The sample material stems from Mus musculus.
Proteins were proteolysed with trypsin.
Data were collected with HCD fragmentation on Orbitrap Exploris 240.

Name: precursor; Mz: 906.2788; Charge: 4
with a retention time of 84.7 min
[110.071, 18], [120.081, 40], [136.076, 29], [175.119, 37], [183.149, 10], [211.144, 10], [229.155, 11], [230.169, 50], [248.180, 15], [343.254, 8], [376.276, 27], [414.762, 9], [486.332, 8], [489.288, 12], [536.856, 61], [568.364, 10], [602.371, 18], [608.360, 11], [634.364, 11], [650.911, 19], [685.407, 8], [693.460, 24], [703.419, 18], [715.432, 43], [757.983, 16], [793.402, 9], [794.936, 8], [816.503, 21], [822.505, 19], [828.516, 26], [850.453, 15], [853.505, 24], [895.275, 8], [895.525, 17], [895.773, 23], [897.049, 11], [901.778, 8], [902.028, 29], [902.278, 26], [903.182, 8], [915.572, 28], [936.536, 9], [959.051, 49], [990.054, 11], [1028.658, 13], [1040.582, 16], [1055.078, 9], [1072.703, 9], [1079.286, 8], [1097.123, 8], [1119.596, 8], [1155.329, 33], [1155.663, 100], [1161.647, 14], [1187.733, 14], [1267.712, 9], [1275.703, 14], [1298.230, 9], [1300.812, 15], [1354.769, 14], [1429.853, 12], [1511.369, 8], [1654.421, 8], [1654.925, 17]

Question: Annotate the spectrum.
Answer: 175.119 y1 +R | 486.332 y6++ | 1072.703 y7 +T | 536.856 y7++ | 1187.733 y8 +D | 1300.812 y9 +L | 650.911 y9++ | 1429.853 y10 +E | 715.432 y10++ | 853.505 y12++ +YL | 990.054 y15++ +ASD | 903.182 y19+++ | 489.288 b3 +(tmt)-GTT | 602.371 b4 +I | 703.419 b5 +T | 816.503 b6 +L | 915.572 b7 +V | 1028.658 b8 +L | 693.460 b9++ +K(tmt) | 757.983 b10++ +E | 822.505 b11++ +E | 959.051 b14++ +ASD | 1040.582 b15++ +Y | 1097.123 b16++ +L | 1161.647 b17++ +E | 1275.703 b19++ +LD | 1079.286 b23+++ | 685.407 b5-H2O | 901.778 precursor-H2O++++ | 902.028 precursor-NH3++++ | 136.076 imm(Y) | 230.169 whole tag | 902.278 precursor-NH3++++ isotope

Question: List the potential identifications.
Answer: (tmt)-GTTITLVLK(tmt)EEASDYLELDTIK(tmt)NLVR [99%]

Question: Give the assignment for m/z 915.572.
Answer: The peak at m/z 915.572 is the ion b7, which here means the first 7 residues (GTTITLV), charge 1+.

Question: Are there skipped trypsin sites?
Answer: Yes: after K9 and K22 (2 in all).